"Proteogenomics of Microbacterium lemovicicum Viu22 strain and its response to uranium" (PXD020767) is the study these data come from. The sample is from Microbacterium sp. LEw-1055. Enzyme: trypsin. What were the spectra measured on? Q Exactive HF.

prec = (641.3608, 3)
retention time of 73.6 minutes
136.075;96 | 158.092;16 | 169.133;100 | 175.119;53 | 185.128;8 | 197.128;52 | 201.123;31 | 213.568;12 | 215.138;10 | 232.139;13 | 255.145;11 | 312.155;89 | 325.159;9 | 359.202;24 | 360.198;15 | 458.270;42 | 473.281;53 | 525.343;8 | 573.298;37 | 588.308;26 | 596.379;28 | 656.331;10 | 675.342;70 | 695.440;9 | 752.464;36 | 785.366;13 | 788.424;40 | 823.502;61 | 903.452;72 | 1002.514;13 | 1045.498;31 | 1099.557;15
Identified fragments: [(175.12, "y1 +R"), (232.14, "y2 +G"), (360.20, "y3 +Q"), (473.28, "y4 +L"), (588.31, "y5 +D"), (675.34, "y6 +S"), (788.42, "y7 +L"), (903.45, "y8 +D"), (1002.51, "y9 +V"), (1099.56, "y10 +P"), (525.34, "b5"), (596.38, "b6 +A"), (695.44, "b7 +V"), (752.46, "b8 +G"), (823.50, "b9 +A"), (158.09, "y1-NH3"), (169.13, "int PV-CO"), (197.13, "int PV"), (201.12, "int VT"), (312.16, "int PVD")]
Ranked matches:
1. KPVTVAVGAPVDLSDLQGR - 99%
Modified residues: none
Chemical formula: C84H144N24O27
Calculated monoisotopic mass: 1921.0633 Da
Precursor mass error: -1.4 ppm
Intensity explained: 73%
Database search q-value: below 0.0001
Precursor neutral mass: 1921.061 Da
Stretches of unproven order: K1-V5